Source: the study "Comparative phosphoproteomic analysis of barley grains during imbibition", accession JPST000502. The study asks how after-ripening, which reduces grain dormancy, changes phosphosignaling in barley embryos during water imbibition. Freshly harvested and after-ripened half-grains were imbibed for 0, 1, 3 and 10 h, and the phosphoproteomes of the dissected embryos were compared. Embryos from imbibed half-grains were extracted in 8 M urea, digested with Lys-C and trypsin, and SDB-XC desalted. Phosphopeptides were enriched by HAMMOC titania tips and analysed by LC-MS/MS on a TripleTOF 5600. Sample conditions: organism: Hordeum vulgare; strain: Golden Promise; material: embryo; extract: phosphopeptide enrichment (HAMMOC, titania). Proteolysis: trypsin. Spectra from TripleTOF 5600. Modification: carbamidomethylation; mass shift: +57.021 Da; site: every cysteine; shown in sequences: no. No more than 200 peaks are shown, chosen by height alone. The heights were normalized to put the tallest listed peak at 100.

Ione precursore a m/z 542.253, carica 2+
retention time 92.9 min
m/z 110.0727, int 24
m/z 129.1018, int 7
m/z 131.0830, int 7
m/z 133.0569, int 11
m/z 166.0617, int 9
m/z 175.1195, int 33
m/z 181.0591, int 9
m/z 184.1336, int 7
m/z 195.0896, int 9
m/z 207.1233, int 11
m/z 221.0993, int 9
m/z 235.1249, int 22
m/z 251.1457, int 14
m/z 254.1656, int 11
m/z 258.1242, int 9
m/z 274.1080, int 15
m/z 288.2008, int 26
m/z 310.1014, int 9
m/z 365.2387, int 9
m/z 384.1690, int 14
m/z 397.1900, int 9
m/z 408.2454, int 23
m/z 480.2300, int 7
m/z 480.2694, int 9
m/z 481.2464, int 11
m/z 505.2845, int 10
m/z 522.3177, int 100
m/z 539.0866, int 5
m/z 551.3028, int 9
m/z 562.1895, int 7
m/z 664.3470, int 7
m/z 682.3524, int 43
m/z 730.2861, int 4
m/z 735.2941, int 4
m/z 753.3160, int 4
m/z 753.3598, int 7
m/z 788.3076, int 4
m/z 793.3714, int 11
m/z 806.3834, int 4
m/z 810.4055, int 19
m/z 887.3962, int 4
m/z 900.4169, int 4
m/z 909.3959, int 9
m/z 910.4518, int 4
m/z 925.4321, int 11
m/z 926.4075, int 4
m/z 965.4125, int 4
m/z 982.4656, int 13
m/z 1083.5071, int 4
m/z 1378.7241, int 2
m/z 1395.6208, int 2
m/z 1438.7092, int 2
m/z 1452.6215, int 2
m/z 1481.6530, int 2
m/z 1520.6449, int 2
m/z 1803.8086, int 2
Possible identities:
1. TGDQCPHLR - confident, 99%
Modified residues: only the fixed ones
Elemental formula: C43H70N16O15S
Monoisotopic mass: 1082.4927 Da
Share of listed intensity explained: 54%
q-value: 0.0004
Termini: one end was not made by the enzyme
Residues the ladder does not order: P6-H7
Peak assignments: 522.32 [y4], 682.35 [y5], 175.12 [y1], 288.20 [y2], 110.07 [Imm-H], 810.41 [y6], 274.11 [b3], 982.47 [y8], 793.37 [y6-NH3], 925.43 [y7], 505.28 [y4-NH3], 397.19 [y6-NH3^2+], 909.40 [b8], 131.08 [a2], 562.19 [b5], 965.41 [y8-NH3], 1083.51 [precursor]